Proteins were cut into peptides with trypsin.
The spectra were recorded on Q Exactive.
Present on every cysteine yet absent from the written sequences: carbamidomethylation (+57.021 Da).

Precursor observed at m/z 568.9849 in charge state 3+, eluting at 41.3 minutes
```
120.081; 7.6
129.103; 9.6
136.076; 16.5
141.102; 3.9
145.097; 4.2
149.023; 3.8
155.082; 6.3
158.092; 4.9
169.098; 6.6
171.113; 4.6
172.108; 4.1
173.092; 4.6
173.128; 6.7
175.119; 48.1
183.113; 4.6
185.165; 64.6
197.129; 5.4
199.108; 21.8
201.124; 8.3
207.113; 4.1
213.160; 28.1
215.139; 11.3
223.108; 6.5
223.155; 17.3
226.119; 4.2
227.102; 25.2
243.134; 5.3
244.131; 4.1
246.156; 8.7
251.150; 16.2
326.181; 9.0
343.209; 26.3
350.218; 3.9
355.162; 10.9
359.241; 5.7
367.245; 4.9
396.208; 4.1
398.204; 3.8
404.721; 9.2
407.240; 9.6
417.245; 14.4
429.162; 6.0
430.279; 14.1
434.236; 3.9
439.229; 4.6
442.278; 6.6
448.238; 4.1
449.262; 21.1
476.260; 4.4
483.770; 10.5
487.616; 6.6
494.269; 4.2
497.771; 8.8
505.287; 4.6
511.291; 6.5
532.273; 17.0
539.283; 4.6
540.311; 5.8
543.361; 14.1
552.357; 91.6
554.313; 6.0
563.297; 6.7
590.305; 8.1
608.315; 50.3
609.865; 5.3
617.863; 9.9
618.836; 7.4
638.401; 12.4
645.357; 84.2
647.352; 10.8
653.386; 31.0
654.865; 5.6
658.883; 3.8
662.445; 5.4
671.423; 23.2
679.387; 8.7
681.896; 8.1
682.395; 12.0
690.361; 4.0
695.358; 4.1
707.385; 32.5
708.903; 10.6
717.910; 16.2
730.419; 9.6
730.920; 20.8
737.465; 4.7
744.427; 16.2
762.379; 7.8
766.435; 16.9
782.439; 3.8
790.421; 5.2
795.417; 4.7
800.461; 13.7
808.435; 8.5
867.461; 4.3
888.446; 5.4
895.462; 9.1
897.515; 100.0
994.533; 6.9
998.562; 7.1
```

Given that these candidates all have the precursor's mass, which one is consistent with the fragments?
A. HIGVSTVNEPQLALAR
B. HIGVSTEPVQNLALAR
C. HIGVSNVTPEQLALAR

The answer is C.

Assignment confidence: almost certain, 99%
Assigned peaks: y1-17 (158.092), y1 (175.119), a2 (223.155), GVS-18 internal (226.119), GVS internal (244.131), y2 (246.156), b2 (251.150), PEQ internal (355.162), y3 (359.241), b8-17^2+ (396.208), b8^2+ (404.721), b4 (407.240), y4 (430.279), y8^2+ (449.262), b5-18 (476.260), b5 (494.269), PEQLA internal (539.283), y10-18^2+ (540.311), y5 (543.361), b6-18 (590.305), b6 (608.315), y6 (671.423), a7 (679.387), b7-17 (690.361), b7 (707.385), b8-18 (790.421), y7 (800.461), b8 (808.435), y8 (897.515), y9 (998.562)